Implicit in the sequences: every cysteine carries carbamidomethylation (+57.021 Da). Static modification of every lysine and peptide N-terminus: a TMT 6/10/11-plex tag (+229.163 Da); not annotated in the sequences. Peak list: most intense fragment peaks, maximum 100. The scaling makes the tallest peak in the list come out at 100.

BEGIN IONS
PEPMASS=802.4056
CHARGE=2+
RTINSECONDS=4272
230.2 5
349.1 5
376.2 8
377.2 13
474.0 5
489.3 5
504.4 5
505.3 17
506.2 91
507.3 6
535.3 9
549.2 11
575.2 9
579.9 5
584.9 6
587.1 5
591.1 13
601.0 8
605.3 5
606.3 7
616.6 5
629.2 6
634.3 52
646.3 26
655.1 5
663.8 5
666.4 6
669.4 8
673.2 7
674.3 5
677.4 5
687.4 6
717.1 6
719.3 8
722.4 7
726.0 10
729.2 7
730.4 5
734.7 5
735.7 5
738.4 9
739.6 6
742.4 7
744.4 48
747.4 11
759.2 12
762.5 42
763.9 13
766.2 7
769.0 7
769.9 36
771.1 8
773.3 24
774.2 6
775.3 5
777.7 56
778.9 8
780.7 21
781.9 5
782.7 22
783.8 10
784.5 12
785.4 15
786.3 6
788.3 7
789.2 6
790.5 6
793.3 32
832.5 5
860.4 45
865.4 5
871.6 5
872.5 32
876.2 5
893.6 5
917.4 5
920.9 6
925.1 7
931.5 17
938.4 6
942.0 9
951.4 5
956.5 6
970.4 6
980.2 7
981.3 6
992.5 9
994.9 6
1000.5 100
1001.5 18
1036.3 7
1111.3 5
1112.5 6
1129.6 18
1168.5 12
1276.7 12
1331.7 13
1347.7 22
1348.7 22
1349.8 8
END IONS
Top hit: FQELLAS(ph)PAYR
Certainty: 0.99
Matched intensity: 44%
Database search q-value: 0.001
Order taken from the database: P8-R11
Fragment ions: b1 = 377.2, b2 = 505.3, y4 = 506.2, y4 isotope = 507.3, y5-98 = 575.2, a3 = 606.3, b3 = 634.3, y6-98 = 646.3, y5 = 673.2, a4 = 719.3, y6 = 744.4, b4 = 747.4, prec-18^2 = 793.3, a5 = 832.5, b5 = 860.4, y8-98 = 872.5, b6 = 931.5, y8 = 970.4, b7-98 = 1000.5, y10-98 = 1129.6, b9-98 = 1168.5, b10-98 = 1331.7

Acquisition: Source species: Homo sapiens. Digested with trypsin. These are CID spectra acquired on Orbitrap Fusion Lumos. Expect fragment mass errors of up to 0.5 m/z.